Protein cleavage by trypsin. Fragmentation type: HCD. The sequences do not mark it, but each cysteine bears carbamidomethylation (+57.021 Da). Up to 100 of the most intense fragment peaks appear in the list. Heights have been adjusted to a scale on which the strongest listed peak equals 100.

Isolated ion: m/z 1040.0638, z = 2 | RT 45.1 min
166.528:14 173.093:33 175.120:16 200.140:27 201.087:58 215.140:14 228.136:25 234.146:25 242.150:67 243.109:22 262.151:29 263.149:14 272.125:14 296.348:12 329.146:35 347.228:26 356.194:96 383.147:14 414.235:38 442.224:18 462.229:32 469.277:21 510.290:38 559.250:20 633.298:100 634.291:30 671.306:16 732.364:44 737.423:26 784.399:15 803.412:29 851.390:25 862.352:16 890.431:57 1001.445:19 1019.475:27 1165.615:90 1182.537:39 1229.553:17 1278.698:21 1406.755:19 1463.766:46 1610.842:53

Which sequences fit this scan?
LQNIFGQIGEIENIYLSK (99%)

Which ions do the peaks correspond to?
y2: 234.146
b2: 242.150
y3: 347.228
b3: 356.194
b4: 469.277
y4: 510.290
y6: 737.423
b7-17: 784.399
y10: 1165.615
y11: 1278.698
y12: 1406.755
y13: 1463.766
y14: 1610.842